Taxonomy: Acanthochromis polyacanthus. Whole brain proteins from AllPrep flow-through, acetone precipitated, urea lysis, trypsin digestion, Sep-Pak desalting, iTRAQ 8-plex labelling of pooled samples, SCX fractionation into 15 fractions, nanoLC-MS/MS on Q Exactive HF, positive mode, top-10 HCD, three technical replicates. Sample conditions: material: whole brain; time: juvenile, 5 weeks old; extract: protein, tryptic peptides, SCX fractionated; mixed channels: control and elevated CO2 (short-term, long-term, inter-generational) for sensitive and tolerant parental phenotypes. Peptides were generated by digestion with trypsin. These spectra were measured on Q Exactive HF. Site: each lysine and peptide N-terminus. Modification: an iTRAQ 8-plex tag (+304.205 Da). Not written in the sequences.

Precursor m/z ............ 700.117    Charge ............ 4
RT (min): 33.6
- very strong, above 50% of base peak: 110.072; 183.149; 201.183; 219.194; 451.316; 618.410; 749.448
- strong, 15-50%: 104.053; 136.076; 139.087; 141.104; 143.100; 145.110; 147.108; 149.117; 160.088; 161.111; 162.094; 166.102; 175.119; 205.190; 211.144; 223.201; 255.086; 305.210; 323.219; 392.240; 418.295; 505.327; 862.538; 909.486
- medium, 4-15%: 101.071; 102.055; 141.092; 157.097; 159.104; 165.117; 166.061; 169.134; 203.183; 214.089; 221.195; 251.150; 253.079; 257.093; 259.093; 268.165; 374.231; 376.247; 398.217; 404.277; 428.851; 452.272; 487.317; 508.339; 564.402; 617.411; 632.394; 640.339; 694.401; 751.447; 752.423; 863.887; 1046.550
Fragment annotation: 451.316 y1, 694.401 y3, 909.486 y5, 1046.550 y6, 392.240 b1, 505.327 b2, 618.410 b3, 749.448 b4, 862.538 b5, 487.317 b2-H2O, 268.165 int(PIG), 101.071 imm Q, 102.055 imm E, 104.053 imm M, 110.072 imm H, 305.210 tag ion
Proposed sequence: SIIMLPIGGFDDGMHSQNEK
Posterior probability: 90%
Calculated monoisotopic mass: 2796.4400 Da
Protein: Carnosine dipeptidase 1 (A0A3Q1G7V7)